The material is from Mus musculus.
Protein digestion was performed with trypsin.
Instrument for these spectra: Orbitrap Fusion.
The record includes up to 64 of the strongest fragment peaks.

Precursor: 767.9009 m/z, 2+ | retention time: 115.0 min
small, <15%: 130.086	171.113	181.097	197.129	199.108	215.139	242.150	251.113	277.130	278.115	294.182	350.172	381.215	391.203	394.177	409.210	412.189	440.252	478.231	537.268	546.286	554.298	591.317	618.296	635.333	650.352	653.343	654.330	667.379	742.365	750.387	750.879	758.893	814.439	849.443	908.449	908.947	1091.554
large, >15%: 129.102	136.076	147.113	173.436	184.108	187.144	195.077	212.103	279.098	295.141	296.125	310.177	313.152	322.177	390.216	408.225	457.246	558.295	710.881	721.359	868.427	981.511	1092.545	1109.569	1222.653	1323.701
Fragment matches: 147.11 is y1 +K; 310.18 is y2 +Y; 457.25 is y3 +F; 558.30 is y4 +T; 721.36 is y5 +Y; 868.43 is y6 +F; 981.51 is y7 +L; 1109.57 is y8 +Q; 1222.65 is y9 +L; 1323.70 is y10 +T; 710.88 is y11++ +P; 212.10 is b2 +NP; 313.15 is b3 +T; 554.30 is b5 +LQ; 667.38 is b6 +L; 129.10 is y1-H2O; 130.09 is y1-NH3; 1091.55 is y8-H2O; 1092.55 is y8-NH3; 546.29 is y8-H2O++; 653.34 is y10-H2O++; 195.08 is b2-NH3; 295.14 is b3-H2O; 296.13 is b3-NH3; 408.23 is b4-H2O; 409.21 is b4-NH3; 537.27 is b5-NH3; 650.35 is b6-NH3; 184.11 is a2; 758.89 is precursor-H2O++; 171.11 is int. PT-CO; 181.10 is int. PT-H2O; 187.14 is int. TL-CO; 197.13 is int. TL-H2O; 199.11 is int. PT; 215.14 is int. TL; 242.15 is int. LQ; 394.18 is int. FYT-H2O; 412.19 is int. FYT; 440.25 is int. PTLQ; 136.08 is imm(Y)
Candidate sequences:
1. NPTLQLFYTFYK, 0.99
Formula: C76H107N15O19
Calculated mass: 1533.7868 Da
Share of listed intensity explained: 82%
Bonds covered: 11 of 11
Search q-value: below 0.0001
Species: Mus musculus
Order taken from the database: none